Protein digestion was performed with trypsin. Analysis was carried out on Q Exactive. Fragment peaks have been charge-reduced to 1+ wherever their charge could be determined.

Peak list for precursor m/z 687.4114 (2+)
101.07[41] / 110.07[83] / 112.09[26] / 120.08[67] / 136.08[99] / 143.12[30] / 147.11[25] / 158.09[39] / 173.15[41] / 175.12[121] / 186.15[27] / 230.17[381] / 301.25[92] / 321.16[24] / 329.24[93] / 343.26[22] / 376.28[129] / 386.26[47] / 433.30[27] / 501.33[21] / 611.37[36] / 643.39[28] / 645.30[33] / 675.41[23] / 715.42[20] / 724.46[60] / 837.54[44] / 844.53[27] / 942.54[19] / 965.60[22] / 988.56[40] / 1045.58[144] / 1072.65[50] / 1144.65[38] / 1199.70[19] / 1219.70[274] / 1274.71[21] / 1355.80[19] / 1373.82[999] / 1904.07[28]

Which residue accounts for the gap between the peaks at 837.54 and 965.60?
Subtraction gives 128.06, which matches the residue mass of glutamine (Q) (128.06).

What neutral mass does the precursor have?
1372.808 Da, i.e. (m/z − 1.00728) × 2.

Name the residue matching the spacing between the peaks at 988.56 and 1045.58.
The step is 57.02; glycine (G) has residue mass 57.02 and matches it.

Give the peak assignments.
[(175.12, "y1"), (988.56, "y9"), (1045.58, "y10"), (329.24, "b1"), (386.26, "b2"), (611.37, "b5"), (724.46, "b6"), (837.54, "b7"), (965.60, "b8"), (1199.70, "b10"), (158.09, "y1-NH3"), (321.16, "y2-NH3"), (301.25, "a1"), (1373.82, "p"), (101.07, "immonium Q"), (112.09, "immonium R-NH3"), (136.08, "immonium Y"), (230.17, "intact tag")]

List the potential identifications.
1) (tmt)-VGPAGLLQAYR, 99%

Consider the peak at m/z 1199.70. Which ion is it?
The annotation at m/z 1199.70 is b10, which stands for the first 10 residues (VGPAGLLQAY), charge 1+.

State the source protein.
Succinate dehydrogenase iron-sulfur subunit (sdhB, Q0K8G0), residues 165 to 175.

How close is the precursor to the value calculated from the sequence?
Compared with the calculated m/z (687.4088), the error amounts to +3.8 ppm.

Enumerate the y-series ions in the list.
y1, y9 and y10.